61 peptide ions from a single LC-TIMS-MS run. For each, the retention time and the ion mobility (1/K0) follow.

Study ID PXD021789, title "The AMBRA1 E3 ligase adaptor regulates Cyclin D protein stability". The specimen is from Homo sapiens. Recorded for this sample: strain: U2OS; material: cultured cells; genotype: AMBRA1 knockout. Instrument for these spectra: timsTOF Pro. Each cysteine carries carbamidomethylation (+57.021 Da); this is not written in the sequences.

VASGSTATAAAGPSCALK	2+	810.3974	10.2	1.054
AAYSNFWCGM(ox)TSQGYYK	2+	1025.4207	20.5	1.174
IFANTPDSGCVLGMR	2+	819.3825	20.4	1.057
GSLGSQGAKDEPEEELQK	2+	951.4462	9.6	1.154
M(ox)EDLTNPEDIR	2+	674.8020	13.5	0.978
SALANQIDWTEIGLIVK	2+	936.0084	33.3	1.165
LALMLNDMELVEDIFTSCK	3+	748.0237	41.8	0.987
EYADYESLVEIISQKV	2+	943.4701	35.9	1.154
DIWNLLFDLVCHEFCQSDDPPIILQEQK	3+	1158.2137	47.0	1.138
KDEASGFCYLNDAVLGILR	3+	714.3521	33.0	0.893
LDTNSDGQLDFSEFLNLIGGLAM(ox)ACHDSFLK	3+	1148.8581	45.6	1.259
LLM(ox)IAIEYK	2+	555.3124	17.6	0.915
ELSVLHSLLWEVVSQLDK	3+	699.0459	43.2	0.933
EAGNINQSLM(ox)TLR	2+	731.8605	15.9	1.007
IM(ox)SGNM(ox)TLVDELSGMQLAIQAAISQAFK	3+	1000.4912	47.0	1.194
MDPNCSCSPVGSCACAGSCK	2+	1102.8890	9.9	1.180
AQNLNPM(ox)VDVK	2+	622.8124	11.3	0.944
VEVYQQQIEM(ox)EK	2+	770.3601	12.2	1.036
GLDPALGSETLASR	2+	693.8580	17.9	0.989
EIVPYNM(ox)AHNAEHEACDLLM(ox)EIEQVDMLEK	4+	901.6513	34.3	1.065
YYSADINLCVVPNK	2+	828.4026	21.6	1.095
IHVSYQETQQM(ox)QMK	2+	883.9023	10.7	1.090
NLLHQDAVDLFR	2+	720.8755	21.8	1.028
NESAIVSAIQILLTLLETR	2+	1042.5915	47.2	1.240
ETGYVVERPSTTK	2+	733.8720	8.1	1.037
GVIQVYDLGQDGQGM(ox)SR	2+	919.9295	19.1	1.103
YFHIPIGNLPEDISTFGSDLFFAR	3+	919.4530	40.5	1.049
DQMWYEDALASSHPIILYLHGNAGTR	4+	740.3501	30.8	0.973
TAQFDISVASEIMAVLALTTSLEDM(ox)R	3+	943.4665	47.1	1.163
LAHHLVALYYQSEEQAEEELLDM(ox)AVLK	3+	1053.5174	30.5	1.088
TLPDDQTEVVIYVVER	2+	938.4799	26.7	1.137
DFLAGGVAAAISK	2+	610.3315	23.1	1.007
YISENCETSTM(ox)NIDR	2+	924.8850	10.1	1.095
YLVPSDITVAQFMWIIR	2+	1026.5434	41.2	1.191
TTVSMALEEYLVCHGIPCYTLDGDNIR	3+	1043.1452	34.2	1.064
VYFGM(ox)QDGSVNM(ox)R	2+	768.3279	11.8	1.005
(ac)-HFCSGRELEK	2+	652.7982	12.3	0.992
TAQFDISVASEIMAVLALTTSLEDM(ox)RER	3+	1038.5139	46.9	1.239
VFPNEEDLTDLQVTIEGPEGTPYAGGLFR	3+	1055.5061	35.0	1.114
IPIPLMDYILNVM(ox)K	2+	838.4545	37.7	1.092
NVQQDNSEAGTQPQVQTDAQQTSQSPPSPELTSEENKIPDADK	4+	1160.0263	17.5	1.015
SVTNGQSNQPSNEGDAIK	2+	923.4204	6.8	1.143
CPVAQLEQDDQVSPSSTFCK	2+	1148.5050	18.8	1.238
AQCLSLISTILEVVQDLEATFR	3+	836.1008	47.3	1.059
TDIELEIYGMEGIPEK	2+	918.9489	27.2	1.118
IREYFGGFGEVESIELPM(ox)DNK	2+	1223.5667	26.0	1.266
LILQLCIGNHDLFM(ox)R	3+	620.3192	28.2	0.881
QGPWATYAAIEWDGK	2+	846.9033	25.5	1.080
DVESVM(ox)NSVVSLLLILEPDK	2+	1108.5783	44.2	1.242
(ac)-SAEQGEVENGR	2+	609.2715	5.6	0.921
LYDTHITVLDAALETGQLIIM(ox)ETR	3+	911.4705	41.1	1.033
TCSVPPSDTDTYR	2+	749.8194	9.4	0.988
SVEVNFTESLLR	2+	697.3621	24.9	0.992
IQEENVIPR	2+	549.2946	12.3	0.882
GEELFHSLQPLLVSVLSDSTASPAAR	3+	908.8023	37.5	1.033
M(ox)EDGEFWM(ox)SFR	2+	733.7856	22.2	0.993
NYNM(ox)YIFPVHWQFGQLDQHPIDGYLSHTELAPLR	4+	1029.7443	33.0	1.156
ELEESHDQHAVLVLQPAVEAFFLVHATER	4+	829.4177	34.1	1.120
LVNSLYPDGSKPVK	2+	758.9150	13.1	1.084
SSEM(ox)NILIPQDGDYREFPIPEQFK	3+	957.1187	28.0	1.029
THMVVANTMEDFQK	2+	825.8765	15.8	1.068